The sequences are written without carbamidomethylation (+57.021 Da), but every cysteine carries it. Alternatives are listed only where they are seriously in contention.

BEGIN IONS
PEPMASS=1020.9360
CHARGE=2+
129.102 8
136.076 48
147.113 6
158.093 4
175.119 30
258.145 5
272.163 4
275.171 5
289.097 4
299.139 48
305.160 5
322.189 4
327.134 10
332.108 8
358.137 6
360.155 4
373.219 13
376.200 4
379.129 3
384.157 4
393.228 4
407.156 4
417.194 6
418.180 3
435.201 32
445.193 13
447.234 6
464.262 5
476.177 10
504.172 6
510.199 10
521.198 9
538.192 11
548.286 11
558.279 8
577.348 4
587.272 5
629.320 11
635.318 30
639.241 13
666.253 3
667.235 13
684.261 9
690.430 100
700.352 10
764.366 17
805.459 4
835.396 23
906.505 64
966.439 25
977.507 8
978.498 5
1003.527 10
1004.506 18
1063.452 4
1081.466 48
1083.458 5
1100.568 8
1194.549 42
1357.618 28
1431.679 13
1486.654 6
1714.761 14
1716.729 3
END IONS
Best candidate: YYGGNEYIDMAESLCQK (prob. 99%)
Calculated monoisotopic mass: 2039.8605 Da | Precursor error: -1.5 ppm | Protein match: Serine hydroxymethyltransferase (LOC100843106, I1GNI8) | Observed mass: 2039.857 Da | Residues the ladder does not order: G4-N5
Ion assignments:
m/z 129.102: y1-H2O
m/z 136.076: immonium Y
m/z 147.113: y1
m/z 258.145: y2-NH3
m/z 275.171: y2
m/z 289.097: internal-CQ
m/z 299.139: a2
m/z 327.134: b2
m/z 358.137: internal-GGNE
m/z 384.157: b3
m/z 407.156: internal-NEY
m/z 417.194: y3-H2O
m/z 435.201: y3
m/z 538.192: b5-NH3
m/z 548.286: y4
m/z 635.318: y5
m/z 666.253: b6-H2O
m/z 667.235: b6-NH3
m/z 684.261: b6
m/z 764.366: y6
m/z 835.396: y7
m/z 966.439: y8
m/z 1063.452: y9-H2O
m/z 1081.466: y9
m/z 1194.549: y10
m/z 1357.618: y11
m/z 1486.654: y12

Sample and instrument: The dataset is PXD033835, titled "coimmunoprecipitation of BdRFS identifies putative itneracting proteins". The sample comes from Brachypodium distachyon. Sample details: material: leaf; health: healthy; extract: co-immunoprecipitation eluate, in-gel trypsin digest. Proteolysis: trypsin. What were the spectra measured on? Q Exactive HF. Where isotope peaks gave a fragment's charge, it was converted to its singly charged m/z.